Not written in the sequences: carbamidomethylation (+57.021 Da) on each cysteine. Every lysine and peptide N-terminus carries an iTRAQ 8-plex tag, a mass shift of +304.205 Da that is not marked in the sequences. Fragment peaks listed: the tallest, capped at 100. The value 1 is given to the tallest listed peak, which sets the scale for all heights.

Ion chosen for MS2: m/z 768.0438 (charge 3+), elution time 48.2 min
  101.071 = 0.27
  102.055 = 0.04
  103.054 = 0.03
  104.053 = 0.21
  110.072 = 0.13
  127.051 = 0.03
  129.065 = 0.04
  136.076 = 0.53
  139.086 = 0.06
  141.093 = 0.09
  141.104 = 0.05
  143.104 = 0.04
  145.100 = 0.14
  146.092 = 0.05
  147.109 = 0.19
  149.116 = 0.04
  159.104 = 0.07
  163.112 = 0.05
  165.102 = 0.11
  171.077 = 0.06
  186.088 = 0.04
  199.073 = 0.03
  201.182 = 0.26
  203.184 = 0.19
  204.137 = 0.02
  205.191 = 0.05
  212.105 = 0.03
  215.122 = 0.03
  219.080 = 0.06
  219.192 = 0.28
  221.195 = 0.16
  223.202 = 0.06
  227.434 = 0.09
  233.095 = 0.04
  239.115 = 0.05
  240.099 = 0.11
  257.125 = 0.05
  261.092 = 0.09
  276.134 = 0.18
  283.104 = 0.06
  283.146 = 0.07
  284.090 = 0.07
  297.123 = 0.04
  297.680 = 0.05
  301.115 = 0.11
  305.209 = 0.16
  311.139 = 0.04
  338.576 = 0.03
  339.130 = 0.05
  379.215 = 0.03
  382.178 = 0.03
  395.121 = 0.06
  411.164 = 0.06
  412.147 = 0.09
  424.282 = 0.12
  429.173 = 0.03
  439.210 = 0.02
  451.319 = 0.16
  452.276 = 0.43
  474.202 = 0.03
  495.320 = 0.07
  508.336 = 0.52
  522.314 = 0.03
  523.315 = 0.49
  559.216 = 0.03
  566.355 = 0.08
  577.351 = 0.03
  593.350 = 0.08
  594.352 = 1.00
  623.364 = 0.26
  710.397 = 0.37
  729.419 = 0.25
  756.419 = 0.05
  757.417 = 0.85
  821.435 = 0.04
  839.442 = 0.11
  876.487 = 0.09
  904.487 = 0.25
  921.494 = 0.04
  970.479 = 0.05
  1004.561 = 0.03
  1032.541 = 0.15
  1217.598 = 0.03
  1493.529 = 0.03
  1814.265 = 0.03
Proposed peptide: FAAYFQQGDMESN(+0.98)GK
Chance of being right: 0.99
Runners-up: n/a
Theoretical neutral mass: 2301.1197 Da
Mass error: -4.4 ppm
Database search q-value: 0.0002
Observed mass: 2301.110 Da
Peak identities: Imm-Q = 101.071, Imm-E = 102.055, Imm-M = 104.053, Imm-Y = 136.076, internal QG = 186.088, internal ME-CO = 233.095, internal QQ = 257.125, internal ME = 261.092, internal FQ = 276.134, internal YF-CO = 283.146, internal QGD = 301.115, tag ion = 305.209, internal YF = 311.139, a1 = 424.282, internal QQGD = 429.173, y1 = 451.319, b1 = 452.276, a2 = 495.320, y2 = 508.336, b2 = 523.315, a3 = 566.355, b3 = 594.352, y3 = 623.364, y4 = 710.397, a4 = 729.419, b4 = 757.417, y5-H2O = 821.435, y5 = 839.442, a5 = 876.487, b5 = 904.487, y6 = 970.479, b6 = 1032.541

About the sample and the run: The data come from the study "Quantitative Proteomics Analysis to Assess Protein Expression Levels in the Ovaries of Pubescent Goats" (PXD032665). Sample organism: Capra hircus. Digestion protease: trypsin. Which instrument? Q Exactive HF.